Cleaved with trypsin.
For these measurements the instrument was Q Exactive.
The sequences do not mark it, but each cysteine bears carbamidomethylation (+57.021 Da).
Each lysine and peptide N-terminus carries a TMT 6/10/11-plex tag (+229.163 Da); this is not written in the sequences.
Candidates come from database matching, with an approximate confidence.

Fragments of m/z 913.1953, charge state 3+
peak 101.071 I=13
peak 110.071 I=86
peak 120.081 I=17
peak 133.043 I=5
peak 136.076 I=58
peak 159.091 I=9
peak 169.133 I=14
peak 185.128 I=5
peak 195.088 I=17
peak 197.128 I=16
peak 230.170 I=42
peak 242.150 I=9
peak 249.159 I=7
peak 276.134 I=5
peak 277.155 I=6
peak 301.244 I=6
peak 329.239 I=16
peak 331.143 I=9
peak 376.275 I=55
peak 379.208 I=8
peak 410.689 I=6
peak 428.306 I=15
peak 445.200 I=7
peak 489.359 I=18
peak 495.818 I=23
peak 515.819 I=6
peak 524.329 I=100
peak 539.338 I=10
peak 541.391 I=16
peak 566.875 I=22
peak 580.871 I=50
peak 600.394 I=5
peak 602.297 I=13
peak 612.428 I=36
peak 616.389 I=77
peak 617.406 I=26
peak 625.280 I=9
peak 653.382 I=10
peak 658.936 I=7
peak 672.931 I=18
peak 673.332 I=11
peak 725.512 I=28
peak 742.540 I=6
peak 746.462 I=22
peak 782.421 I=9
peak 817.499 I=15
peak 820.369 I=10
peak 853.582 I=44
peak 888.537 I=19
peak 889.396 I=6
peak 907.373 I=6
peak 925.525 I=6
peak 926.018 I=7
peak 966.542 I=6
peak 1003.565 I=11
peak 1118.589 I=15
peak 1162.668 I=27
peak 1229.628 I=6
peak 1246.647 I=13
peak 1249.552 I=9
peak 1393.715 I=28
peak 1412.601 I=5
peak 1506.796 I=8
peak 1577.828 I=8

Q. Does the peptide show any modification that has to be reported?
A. No.

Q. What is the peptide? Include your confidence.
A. VVIALQHGLAIFQDDAAEQLK - almost certain, 99%

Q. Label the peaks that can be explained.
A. imm. Q = 101.071 | imm. H = 110.071 | imm. F = 120.081 | int. IA = 185.128 | int. HG = 195.088 | cleaved tag = 230.170 | int. LQ = 242.150 | int. FQ = 276.134 | a1 = 301.244 | b1 = 329.239 | y1 = 376.275 | int. LQH = 379.208 | b2 = 428.306 | y2 = 489.359 | b7++ = 495.818 | b8-NH3++ = 515.819 | b8++ = 524.329 | b3 = 541.391 | b9++ = 580.871 | y3-NH3 = 600.394 | b4 = 612.428 | b10++ = 616.389 | b11++ = 672.931 | b5 = 725.512 | y4 = 746.462 | y5 = 817.499 | y6 = 888.537 | b15++ = 925.525 | y7 = 1003.565 | y8 = 1118.589 | y9-NH3 = 1229.628 | y9 = 1246.647 | y10 = 1393.715 | y11 = 1506.796 | y12 = 1577.828

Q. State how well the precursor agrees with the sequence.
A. Expected m/z 913.1933; deviation +2.2 ppm.

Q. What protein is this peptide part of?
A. C4a anaphylatoxin (LOC481722, A0A8P0PB17), residues 1299 to 1319; it is shared, with other genes numbering 1.